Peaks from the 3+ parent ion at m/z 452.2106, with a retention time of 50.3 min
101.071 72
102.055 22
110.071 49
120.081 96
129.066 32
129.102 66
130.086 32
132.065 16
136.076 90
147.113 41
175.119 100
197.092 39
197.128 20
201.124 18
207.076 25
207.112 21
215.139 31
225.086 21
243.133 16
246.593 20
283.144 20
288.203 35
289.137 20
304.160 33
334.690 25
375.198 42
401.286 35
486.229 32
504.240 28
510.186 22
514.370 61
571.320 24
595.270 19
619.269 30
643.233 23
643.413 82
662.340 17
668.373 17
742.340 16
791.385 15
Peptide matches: {"GATQQILDEAER + an aluminium ion in place of three protons (+23.958 Da) (site open)": "90%"}
Source protein: T-complex protein 1 subunit beta (CCT2, P78371) | Protein positions: 377-388 | Protein's organism: Homo sapiens
Annotation:
101.071 72 a2+
102.055 22 imm(E)
110.071 49 ?
120.081 96 ?
129.066 32 b2+
129.102 66 ?
130.086 32 ?
132.065 16 ?
136.076 90 ?
147.113 41 ?
175.119 100 y1+
197.092 39 ?
197.128 20 ?
201.124 18 ?
207.076 25 ?
207.112 21 ?
215.139 31 ?
225.086 21 ?
243.133 16 ?
246.593 20 ?
283.144 20 ?
288.203 35 ?
289.137 20 ?
304.160 33 y2+
334.690 25 ?
375.198 42 y3+
401.286 35 ?
486.229 32 b5+
504.240 28 y4+
510.186 22 ?
514.370 61 ?
571.320 24 ?
595.270 19 ?
619.269 30 ?
643.233 23 y5+
643.413 82 ?
662.340 17 ?
668.373 17 ?
742.340 16 ?
791.385 15 ?

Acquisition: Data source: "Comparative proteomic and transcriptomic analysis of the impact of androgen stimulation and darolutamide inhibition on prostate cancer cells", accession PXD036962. Origin (species): Homo sapiens. Recorded for this sample: strain: VCaP; material: prostate cancer cell line. Digestion protease: trypsin. Instrument and fragmentation method: Q Exactive Plus, HCD.